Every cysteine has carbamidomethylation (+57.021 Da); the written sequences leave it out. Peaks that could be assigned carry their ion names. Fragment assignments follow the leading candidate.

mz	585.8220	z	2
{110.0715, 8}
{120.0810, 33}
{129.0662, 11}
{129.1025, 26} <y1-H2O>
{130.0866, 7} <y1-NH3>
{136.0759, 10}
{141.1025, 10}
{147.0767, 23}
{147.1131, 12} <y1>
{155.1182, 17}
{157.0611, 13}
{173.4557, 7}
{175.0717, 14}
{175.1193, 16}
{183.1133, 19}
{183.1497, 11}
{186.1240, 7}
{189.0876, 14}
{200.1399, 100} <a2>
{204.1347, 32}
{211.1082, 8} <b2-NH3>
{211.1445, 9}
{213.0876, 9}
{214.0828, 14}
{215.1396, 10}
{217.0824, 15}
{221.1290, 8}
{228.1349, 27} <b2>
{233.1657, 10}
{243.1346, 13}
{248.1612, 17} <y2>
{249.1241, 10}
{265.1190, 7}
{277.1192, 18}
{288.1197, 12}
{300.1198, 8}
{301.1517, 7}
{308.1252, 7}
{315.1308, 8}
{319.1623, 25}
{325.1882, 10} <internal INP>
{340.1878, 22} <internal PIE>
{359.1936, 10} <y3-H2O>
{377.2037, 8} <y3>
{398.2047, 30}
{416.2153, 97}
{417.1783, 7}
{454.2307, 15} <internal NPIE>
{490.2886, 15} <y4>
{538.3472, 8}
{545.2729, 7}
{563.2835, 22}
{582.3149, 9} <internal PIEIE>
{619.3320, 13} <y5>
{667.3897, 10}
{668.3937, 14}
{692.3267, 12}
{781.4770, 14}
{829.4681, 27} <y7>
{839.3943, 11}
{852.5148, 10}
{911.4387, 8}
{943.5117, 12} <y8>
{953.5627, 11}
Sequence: NINPIEIETK
ID confidence: 99%
Other possibilities: -
Explained intensity: 33%
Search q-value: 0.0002
Residues whose order the peaks leave open: N1-I2, P4-I5

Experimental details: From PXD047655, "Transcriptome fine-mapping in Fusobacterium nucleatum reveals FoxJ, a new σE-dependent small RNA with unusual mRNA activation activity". Sampled organism(s): Fusobacterium nucleatum subsp. nucleatum ATCC 23726. Conditions of this sample: strain: ATCC 23726; material: cells; genome: NZ_CP028109.1. enzyme=trypsin. The measurements used Orbitrap Fusion as the mass spectrometer and HCD for fragmentation.